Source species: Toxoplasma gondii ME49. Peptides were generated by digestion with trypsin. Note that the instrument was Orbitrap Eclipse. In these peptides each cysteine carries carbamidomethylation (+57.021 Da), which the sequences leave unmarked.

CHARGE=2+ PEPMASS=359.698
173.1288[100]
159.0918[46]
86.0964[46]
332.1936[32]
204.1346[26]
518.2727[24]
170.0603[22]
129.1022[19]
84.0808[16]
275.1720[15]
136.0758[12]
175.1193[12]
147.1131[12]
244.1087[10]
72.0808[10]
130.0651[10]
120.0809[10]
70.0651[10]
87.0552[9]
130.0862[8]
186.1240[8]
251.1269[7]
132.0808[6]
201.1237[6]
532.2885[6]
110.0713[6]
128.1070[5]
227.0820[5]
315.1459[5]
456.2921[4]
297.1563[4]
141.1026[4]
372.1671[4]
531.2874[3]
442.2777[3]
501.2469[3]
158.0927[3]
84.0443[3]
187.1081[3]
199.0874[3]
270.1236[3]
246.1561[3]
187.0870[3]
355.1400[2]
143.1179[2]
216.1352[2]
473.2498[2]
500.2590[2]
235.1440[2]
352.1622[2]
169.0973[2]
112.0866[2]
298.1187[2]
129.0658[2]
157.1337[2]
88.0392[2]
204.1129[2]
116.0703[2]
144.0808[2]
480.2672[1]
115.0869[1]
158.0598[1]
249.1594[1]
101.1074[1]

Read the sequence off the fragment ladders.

The precursor m/z of 359.698 at charge 2+ translates to a neutral mass of 717.381 Da.

The y ions, taken from the C-terminus, build up from water plus a proton (19.018):
y1 147.1131: +128.0953 = K
y2 204.1346: +57.0215 = G
y3 275.1720: +71.0374 = A
y4 332.1936: +57.0216 = G
y5 518.2727: +186.0791 = W
Step from the last y ion to MH+: 200.12 = a gap consistent with L/I + S, or T + V

Putting the steps together: <200.12>WGAGK. This is not a full sequence.

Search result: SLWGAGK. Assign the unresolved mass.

200.12 Da is SL, whose residues add up to 200.116.
The peptide's calculated mass is 717.381 Da.

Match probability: 0.99
What each peak is: y1 = 147.1131 | y2 = 204.1346 | y3 = 275.1720 | y4 = 332.1936 | y5 = 518.2727 | b2 = 201.1237 | y1-H2O = 129.1022 | y1-NH3 = 130.0862 | y2-H2O = 186.1240 | y2-NH3 = 187.1081 | y5-NH3 = 501.2469 | y5-NH3++ = 251.1269 | a2 = 173.1288 | internal GA = 129.0658 | internal WG = 244.1087 | internal WGA = 315.1459 | internal WGAG = 372.1671 | Imm-K-NH3 = 84.0808 | Imm-L/I = 86.0964 | Imm-K = 101.1074 | Imm-W = 159.0918